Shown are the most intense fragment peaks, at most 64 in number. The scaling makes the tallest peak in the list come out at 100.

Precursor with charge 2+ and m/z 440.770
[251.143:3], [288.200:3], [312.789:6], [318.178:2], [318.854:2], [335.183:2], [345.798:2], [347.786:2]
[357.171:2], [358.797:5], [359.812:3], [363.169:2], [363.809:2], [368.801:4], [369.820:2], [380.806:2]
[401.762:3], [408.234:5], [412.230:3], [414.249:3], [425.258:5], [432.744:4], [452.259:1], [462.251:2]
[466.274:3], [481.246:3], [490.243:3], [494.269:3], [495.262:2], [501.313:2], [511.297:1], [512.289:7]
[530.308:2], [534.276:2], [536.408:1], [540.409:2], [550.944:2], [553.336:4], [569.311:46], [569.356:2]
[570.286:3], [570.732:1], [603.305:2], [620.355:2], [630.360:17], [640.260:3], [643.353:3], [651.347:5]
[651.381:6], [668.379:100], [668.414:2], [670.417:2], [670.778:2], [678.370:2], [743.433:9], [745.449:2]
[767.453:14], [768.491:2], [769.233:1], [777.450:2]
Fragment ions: y2 at 288.200; y3-17 at 408.234; y3 at 425.258; y4-17 at 495.262; y4 at 512.289; y5 at 569.311; y6-17 at 651.347; y6 at 668.379; y7 at 767.453
Best candidate: IVVGSHIR (almost certain, 99%)
Modifications: none
Elemental formula: C39H69N13O10
Calculated mass: 879.5290 Da
Cleavages seen: 6 of 7
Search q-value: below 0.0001
Protein: TonB-dependent outer membrane receptor (CCNA_02792, A0A0H3CBJ1)
Position in protein: 166-173
Specificity: one end was not made by the enzyme
Stretches of unproven order: I7-R8

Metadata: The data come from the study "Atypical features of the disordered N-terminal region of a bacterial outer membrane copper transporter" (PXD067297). Sample source (organism): Caulobacter vibrioides NA1000. Experimental condition: strain: NA1000; medium: PYE. The peptides result from digestion with trypsin. Note that the instrument was timsTOF Pro.